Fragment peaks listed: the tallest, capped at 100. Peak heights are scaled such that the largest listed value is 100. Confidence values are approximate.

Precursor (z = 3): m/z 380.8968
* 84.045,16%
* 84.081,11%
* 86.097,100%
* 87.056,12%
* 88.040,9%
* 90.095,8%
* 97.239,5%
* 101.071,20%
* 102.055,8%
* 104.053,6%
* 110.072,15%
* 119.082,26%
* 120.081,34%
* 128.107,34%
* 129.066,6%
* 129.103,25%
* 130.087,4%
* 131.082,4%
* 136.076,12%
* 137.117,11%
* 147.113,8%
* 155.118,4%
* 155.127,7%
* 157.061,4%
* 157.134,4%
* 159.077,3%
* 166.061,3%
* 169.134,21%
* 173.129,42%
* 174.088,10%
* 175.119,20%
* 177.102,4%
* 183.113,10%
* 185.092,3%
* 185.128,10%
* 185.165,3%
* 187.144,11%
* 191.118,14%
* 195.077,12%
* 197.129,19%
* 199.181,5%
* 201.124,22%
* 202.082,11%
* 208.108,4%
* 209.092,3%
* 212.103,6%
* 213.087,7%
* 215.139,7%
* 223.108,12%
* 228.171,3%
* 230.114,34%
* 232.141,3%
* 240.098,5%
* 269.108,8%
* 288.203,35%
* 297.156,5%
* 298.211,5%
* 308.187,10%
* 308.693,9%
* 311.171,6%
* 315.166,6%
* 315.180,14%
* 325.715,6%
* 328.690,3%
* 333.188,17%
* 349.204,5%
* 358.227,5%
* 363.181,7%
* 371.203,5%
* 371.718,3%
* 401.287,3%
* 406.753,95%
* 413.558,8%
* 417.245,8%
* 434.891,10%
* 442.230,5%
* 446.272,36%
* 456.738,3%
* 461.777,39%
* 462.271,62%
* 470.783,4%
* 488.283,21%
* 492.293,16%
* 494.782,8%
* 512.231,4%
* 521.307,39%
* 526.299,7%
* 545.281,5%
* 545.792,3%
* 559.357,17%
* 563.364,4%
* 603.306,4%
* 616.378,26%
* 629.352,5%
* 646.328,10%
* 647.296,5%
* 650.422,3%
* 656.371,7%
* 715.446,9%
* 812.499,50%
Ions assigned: [(175.119, "y1"), (288.203, "y2"), (417.245, "y3"), (488.283, "y4"), (616.378, "y5"), (308.693, "y5++"), (715.446, "y6"), (358.227, "y6++"), (812.499, "y7"), (406.753, "y7++"), (470.783, "y8++"), (521.307, "y9++"), (201.124, "b2"), (461.777, "y8-H2O++"), (462.271, "y8-NH3++"), (183.113, "b2-H2O"), (311.171, "b3-H2O"), (173.129, "a2"), (169.134, "int. PV-CO"), (197.129, "int. PV"), (212.103, "int. TQ-H2O"), (228.171, "int. VK"), (230.114, "int. TQ"), (84.045, "immonium E-H2O"), (84.081, "immonium K-NH3"), (86.097, "immonium L/I"), (101.071, "immonium Q"), (102.055, "immonium E")]
Interpretation: VTQPVKAELR (prob. 99%)
Formula: C50H89N15O15; Monoisotopic mass: 1139.6663 Da; Precursor error: +2.0 ppm; Intensity explained: 54%; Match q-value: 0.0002; Protein match: Serine/threonine-protein phosphatase PP2A 65 kDa regulatory subunit (Pp2A-29B, P36179); Taxon: Drosophila melanogaster; Observed mass: 1139.669 Da

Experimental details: The sample derives from Drosophila melanogaster. The sample: strain: S2R+; material: cells; silac mix: Hakai knockdown (heavy) vs lacZ control knockdown (light), forward. Protease: trypsin. Tandem mass spectra were obtained on Q Exactive Plus by means of HCD fragmentation.